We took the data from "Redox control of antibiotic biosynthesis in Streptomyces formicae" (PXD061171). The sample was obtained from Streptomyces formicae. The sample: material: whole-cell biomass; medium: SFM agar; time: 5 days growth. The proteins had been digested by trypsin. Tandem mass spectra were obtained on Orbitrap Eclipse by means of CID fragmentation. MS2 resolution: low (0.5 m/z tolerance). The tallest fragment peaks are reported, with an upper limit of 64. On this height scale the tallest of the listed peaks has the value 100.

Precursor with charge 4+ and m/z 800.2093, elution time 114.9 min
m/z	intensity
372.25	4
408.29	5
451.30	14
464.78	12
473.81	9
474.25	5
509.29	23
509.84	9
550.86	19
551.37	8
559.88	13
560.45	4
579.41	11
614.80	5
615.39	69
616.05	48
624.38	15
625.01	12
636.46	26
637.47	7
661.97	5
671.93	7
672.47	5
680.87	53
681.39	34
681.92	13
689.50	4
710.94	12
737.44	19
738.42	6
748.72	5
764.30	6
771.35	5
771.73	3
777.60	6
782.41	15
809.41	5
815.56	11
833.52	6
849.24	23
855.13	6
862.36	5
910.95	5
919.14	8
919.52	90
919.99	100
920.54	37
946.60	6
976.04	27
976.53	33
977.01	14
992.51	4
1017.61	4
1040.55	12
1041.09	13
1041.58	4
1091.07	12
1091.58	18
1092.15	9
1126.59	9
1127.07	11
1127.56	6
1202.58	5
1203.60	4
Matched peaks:
- 451.30: y1
- 579.41: y2
- 636.46: y3
- 737.44: y4
- 919.99: y14^2
- 976.53: y15^2
- 1040.55: y16^2
- 1091.58: y17^2
- 1127.07: y18^2
- 689.50: b4
- 946.60: b7
- 1017.61: b8
- 680.87: b11^2
- 815.56: b6-H2O
- 637.47: y3 iso1
- 738.42: y4 iso1
Plausible peptides:
1. [TMTpro]-GITIGSIATELPSLDEVFLSITGQK[TMTpro] (very strong)
Calculated mass: 3196.8092 Da
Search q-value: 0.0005
From protein: ABC-type xenobiotic transporter (KY5_2255, A0A291Q705)
Organism: Streptomyces formicae
Neutral mass: 3196.808 Da
Stretches of unproven order: G1-I4, G5-I7, P12-I21